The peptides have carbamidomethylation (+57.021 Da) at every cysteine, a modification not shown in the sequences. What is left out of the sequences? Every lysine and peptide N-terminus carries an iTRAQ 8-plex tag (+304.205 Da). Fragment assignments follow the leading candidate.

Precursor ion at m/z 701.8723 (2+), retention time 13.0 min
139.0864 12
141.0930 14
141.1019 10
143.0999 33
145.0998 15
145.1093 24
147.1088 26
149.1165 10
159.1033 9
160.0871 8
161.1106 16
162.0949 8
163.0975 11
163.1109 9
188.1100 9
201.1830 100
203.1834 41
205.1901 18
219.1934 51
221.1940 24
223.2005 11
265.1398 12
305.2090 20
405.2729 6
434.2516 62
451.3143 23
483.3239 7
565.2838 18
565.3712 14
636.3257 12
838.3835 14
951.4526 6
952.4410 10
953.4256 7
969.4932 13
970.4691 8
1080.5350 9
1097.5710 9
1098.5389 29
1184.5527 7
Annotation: {"intact tag": 305.2090, "b1+": 434.2516, "y1+": 451.3143, "b2+": 565.2838, "b3+": 636.3257, "b5+": 838.3835, "b6+": 952.4410, "y6+": 969.4932}
Potential peptides:
1) EMASDNK - highly likely, 90%
Modified residues: only the fixed ones; Chemical formula: C44[13C]14H99N15[15N]2O20S; Precursor error: -5.9 ppm; Share of listed intensity explained: 23%; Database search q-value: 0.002; Protein: Chaperone protein DnaK (dnaK, B0JV83); Taxon: Microcystis aeruginosa; Neutral mass: 1401.730 Da

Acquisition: Species of origin: Microcystis aeruginosa. Sample conditions: strain: FACHB-905; material: cells; medium: BG-11 with varied phosphorus; time: 7 days; mixed conditions: phosphorus 5.4 mg/L (2 replicates), 0.054 mg/L (3 replicates), 0 mg/L (3 replicates); fraction: SCX fraction 9. The protein sample was treated with trypsin for digestion. Spectra were acquired by HCD fragmentation; the instrument was Q Exactive HF.